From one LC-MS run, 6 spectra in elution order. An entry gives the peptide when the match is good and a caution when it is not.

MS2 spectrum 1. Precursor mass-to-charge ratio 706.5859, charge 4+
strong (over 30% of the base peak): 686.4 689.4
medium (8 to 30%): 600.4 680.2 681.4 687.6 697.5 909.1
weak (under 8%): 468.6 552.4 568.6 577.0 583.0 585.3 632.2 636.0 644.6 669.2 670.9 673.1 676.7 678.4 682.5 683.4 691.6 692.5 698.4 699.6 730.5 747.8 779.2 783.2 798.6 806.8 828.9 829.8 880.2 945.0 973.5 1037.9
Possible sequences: {"VHSPSGALEEC(+57.02)YVTEIDQD(+57.02)KYAVR": "very low", "VHSPSGALEEC(+57.02)YVTEIDQDK(+57.02)YAVR": "very low", "(+57.02)-VHSPSGALEEC(+57.02)YVTEIDQDKYAVR": "very low", "VHSPSGALEEC(+57.02)YVTEID(+57.02)QDKYAVR": "very low"}
These differ only in where the modification sits.
Annotation, taking the likeliest candidate: [(600.4, "y14-H2O^3"), (686.4, "y16-H2O^3"), (828.9, "y13^2"), (909.1, "y14^2 or y23^3"), (973.5, "y15^2"), (1037.9, "y16^2")]

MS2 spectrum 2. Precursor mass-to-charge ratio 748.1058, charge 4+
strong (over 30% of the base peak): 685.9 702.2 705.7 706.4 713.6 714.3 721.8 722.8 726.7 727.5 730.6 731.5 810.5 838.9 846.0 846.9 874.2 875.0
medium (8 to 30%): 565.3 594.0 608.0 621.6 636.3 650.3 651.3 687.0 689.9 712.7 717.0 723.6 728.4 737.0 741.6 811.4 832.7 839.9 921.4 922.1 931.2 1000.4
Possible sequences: unknown

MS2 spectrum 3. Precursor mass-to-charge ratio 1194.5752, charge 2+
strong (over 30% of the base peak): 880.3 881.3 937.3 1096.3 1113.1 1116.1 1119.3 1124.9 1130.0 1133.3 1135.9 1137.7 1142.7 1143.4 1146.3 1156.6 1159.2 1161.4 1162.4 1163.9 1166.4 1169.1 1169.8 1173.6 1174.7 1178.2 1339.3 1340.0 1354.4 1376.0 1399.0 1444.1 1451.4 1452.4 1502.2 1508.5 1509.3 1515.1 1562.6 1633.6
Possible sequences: {"ERIPEALAGPPNDFGLFLSDDD": "low"}
Annotation: [(880.3, "b8"), (881.3, "y8"), (937.3, "b9"), (1143.4, "y10"), (1354.4, "y12"), (1508.5, "y14"), (1509.3, "y14 iso1")]

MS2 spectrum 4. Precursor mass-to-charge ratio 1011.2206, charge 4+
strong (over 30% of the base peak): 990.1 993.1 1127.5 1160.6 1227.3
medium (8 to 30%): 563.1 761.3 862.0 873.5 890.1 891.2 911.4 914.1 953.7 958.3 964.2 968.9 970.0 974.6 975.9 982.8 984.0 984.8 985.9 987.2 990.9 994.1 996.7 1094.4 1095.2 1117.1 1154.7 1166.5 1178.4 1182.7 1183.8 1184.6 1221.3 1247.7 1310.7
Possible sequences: {"KQEEATALEEDSTDWEKELQQELQEYEVVAESEK picked at isotope +1": "high"}
Annotation: [(563.1, "y5"), (761.3, "y7"), (873.5, "y8-NH3 or b22^3"), (911.4, "b23^3"), (1094.4, "b27^3"), (1117.1, "b19^2"), (1127.5, "b28^3"), (1154.7, "y19^2"), (1160.6, "b29^3"), (1182.7, "y10"), (1227.3, "b31^3"), (1247.7, "y20^2"), (1310.7, "y11")]

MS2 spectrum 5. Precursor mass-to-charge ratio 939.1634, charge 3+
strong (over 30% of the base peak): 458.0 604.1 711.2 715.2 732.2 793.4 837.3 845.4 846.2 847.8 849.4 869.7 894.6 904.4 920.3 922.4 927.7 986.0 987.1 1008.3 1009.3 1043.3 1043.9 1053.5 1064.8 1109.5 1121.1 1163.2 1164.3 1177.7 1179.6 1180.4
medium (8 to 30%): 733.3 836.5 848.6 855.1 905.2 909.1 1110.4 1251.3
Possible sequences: {"LGSLSPGVLDGLSQLQELYLQNN(+0.98)DLK": "low", "LGSLSPGVLDGLSQLQELYLQN(+0.98)NDLK": "low", "LGSLSPGVLDGLSQLQELYLQ(+0.98)NNDLK": "very low"}
These differ only in where the modification sits.
Annotation, taking the likeliest candidate: [(458.0, "b5"), (604.1, "y5"), (711.2, "b8"), (732.2, "y6"), (733.3, "y6 iso1"), (845.4, "y7"), (846.2, "y7 iso1"), (847.8, "b17^2"), (904.4, "b18^2"), (986.0, "b19^2"), (1008.3, "y8"), (1053.5, "y18^2"), (1109.5, "b12"), (1110.4, "b12 iso1"), (1179.6, "y21^2")]

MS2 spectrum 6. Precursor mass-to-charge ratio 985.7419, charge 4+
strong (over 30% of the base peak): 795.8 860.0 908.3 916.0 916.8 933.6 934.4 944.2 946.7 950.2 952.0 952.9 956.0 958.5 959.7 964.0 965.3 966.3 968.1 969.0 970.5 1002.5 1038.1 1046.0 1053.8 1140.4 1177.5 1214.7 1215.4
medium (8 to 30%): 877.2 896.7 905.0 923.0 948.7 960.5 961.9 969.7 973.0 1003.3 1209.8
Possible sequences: {"(+57.02)-IQLLEEELDRAQEQLATALQNLEEAEKAADESER": "very low", "IQLLEE(+57.02)ELDRAQEQLATALQNLEEAEKAADESER": "very low", "IQLLE(+57.02)EELDRAQEQLATALQNLEEAEKAADESER": "very low", "IQLLEEE(+57.02)LDRAQEQLATALQNLEEAEKAADESER": "very low"}
These differ only in where the modification sits.
Annotation, taking the likeliest candidate: [(877.2, "b14^2"), (952.0, "y17^2"), (1002.5, "y18^2"), (1038.1, "y19^2")]

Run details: Digest: trypsin. The technique used to fragment the peptides was CID. Fragments were measured at unit resolution, so match them within 0.5 m/z.